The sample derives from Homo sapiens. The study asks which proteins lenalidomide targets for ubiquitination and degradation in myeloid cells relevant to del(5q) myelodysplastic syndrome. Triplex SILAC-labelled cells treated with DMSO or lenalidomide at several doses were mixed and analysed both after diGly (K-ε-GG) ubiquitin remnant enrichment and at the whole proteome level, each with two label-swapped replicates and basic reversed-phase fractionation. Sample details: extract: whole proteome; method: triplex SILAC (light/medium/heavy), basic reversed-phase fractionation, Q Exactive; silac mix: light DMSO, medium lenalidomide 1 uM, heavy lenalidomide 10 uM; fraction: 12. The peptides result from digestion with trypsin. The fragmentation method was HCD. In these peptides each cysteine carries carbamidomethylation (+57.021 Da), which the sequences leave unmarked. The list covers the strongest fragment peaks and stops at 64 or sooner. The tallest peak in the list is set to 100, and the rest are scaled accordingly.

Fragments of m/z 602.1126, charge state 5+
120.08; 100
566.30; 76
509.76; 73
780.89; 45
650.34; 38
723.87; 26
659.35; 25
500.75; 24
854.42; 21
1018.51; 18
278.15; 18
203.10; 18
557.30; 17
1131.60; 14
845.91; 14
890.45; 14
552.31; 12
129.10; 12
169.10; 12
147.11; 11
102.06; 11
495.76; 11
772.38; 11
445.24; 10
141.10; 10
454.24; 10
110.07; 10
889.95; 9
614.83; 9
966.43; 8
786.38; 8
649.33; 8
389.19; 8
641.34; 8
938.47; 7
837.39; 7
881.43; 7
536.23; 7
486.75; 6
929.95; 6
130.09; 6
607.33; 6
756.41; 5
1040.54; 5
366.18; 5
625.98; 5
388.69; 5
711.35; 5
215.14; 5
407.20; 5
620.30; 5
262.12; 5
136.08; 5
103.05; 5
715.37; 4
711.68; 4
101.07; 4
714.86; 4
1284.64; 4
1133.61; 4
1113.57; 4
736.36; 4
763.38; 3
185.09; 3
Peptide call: ELHRAPEGQLPAFNEDGLRQVLEEMK
Assignment confidence: near certain
Monoisotopic mass: 3005.5029 Da | Precursor mass error: +7.9 ppm | Intensity explained: 73% | Bonds covered: 11 of 25 | Species: Homo sapiens
Peak labels: 101.07 = immonium Q, 102.06 = a1, 110.07 = immonium H, 120.08 = immonium F, 129.10 = y1-H2O, 130.09 = y1-NH3, 141.10 = int(AP-CO), 147.11 = y1, 169.10 = int(AP), 215.14 = a2, 262.12 = int(FN), 278.15 = y2, 389.19 = y3-H2O, 407.20 = y3, 454.24 = int(RAPE), 500.75 = b9-H2O²⁺, 509.76 = b9²⁺, 557.30 = b10-H2O²⁺, 566.30 = b10²⁺, 607.33 = b5, 614.83 = b11²⁺, 625.98 = y16³⁺, 641.34 = b12-H2O²⁺, 649.33 = y5, 650.34 = b12²⁺, 659.35 = y11²⁺, 715.37 = b13-NH3²⁺, 845.91 = y14-NH3²⁺, 854.42 = y14²⁺, 881.43 = y15-NH3²⁺, 889.95 = y15²⁺, 890.45 = b8, 929.95 = y16-NH3²⁺, 938.47 = y16²⁺, 1018.51 = b9, 1113.57 = b10-H2O, 1131.60 = b10